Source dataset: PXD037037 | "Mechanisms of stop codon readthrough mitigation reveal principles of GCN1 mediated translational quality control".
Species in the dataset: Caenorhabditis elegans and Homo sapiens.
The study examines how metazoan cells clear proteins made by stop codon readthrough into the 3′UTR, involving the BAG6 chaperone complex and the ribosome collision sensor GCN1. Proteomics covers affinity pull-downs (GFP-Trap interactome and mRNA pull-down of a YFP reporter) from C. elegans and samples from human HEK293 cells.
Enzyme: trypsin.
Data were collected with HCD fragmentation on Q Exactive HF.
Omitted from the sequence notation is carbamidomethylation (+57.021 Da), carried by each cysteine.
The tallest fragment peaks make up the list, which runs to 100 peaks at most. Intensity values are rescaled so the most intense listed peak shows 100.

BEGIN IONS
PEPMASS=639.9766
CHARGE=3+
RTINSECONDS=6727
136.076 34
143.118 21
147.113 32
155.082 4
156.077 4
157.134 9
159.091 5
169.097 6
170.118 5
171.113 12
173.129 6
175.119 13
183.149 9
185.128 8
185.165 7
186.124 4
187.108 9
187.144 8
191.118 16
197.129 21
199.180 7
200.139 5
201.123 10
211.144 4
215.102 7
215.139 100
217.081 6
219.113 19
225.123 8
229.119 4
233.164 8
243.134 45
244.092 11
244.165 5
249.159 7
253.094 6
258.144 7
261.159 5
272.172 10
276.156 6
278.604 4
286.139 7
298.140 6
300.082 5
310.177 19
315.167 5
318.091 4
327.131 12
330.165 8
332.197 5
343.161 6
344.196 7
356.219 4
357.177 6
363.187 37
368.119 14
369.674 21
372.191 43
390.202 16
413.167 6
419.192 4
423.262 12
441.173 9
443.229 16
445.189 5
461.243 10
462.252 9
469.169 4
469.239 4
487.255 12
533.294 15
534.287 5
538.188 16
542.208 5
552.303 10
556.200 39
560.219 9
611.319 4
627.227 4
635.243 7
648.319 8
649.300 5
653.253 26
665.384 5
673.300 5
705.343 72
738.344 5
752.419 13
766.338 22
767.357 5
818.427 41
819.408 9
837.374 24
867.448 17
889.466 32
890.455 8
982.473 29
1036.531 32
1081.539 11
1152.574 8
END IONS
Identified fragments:
- 147.113: y1 +K
- 310.177: y2 +Y
- 423.262: y3 +L
- 552.303: y4 +E
- 665.384: y5 +L
- 752.419: y6 +S
- 867.448: y7 +D
- 982.473: y8 +D
- 1081.539: y9 +V
- 1152.574: y10 +A
- 441.173: b4
- 556.200: b5 +D
- 278.604: b5(2+)
- 653.253: b6 +P
- 327.131: b6(2+)
- 766.338: b7 +I
- 837.374: b8 +A
- 419.192: b8(2+)
- 534.287: y4-H2O
- 538.188: b5-H2O
- 635.243: b6-H2O
- 738.344: a7
- 286.139: internal-AVD
- 300.082: internal-DDS-H2O
- 318.091: internal-DDS
- 330.165: internal-SLE
- 356.219: internal-LEL
- 368.119: internal-HDD
- 469.169: internal-THDD
- 136.076: immonium Y
Putative IDs:
* STHDDPIAVDDSLELYK (confident)
Modifications: none
Formula: C83H128N20O32
Share of listed intensity explained: 31%
Cleavages seen: 13 of 16
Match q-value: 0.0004
Organism: Caenorhabditis elegans
Neutral mass: 1916.908 Da
Order not fixed by the main ion series: S1-D4